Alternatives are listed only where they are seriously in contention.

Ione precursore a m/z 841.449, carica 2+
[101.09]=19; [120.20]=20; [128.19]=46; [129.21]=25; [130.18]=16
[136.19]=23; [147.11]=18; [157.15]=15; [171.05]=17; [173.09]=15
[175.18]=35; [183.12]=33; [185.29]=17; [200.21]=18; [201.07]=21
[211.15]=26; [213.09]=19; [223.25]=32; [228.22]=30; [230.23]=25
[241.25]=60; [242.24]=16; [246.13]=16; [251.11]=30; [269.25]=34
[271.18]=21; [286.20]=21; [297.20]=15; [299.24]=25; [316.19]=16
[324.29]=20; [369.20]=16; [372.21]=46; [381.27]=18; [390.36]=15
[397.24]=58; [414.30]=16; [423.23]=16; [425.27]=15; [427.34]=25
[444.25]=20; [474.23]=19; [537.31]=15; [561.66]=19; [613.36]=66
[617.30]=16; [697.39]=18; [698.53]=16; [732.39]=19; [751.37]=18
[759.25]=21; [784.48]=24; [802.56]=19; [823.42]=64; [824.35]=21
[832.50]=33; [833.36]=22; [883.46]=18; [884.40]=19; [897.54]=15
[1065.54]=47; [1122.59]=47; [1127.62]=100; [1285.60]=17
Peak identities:
128.19,a1
136.19,Y immonium
147.11,y1
241.25,a2
251.11,b2-18
269.25,b2
369.20,a3
372.21,y4
397.24,b3
617.30,b5
697.39,y7 or b6-17
784.48,y8
832.50,precursor-18^2+
897.54,y9
1065.54,y11
1122.59,y12
1285.60,y13
Ranking: {"[Acetyl]-LLQYGPALSSHTPAGK": 0.80}
Observed mass: 1680.883 Da

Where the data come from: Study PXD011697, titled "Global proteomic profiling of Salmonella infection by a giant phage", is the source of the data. Organism(s): Salmonella phage SPN3US. Recorded for this sample: material: cells; medium: M9CA medium with glucose. Peptides were generated by digestion with trypsin. The mass spectrometer used for acquisition was Orbitrap Fusion Lumos. MS2 resolution: low (0.5 m/z tolerance).